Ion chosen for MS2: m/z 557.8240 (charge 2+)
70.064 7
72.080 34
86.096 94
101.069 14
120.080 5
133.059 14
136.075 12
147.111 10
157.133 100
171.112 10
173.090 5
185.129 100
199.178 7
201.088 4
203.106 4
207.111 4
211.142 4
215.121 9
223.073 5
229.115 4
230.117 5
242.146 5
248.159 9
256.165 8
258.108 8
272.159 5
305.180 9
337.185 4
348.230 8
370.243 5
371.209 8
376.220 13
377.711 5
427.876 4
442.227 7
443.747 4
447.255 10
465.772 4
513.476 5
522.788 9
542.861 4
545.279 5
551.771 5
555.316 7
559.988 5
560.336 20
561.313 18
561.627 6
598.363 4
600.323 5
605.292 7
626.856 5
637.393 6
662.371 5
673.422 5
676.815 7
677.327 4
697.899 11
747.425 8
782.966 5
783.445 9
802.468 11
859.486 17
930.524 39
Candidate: ALAGELLAAGTK
Match confidence: 0.99
PTMs: none; Formula: C49H87N13O16; Theoretical neutral mass: 1113.6394 Da; Precursor mass error: -5.3 ppm; Intensity explained: 59%; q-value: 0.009; Taxon: Pseudomonas taiwanensis; Peptide ends: one end was not made by the enzyme; Order not fixed by the main ion series: A1-L2
What each peak is: imm(L/I) = 86.096, y1+ = 147.111, a2+ = 157.133, b2+ = 185.129, y2+ = 248.159, b3+ = 256.165, int. AGE = 258.108, y6-NH3++ = 272.159, y3+ = 305.180, y4+ = 376.220, b5+ = 442.227, y5+ = 447.255, y10++ = 465.772, b6+ = 555.316, y6+ = 560.336, y7+ = 673.422, y8+ = 802.468, y9+ = 859.486, y10+ = 930.524

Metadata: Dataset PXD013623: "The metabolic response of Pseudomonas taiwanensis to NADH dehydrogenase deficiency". The origin of the sample is Pseudomonas taiwanensis. Recorded for this sample: strain: VLB120; material: cells. Protease: trypsin. Instrument = 6550 iFunnel Q-TOF LC/MS.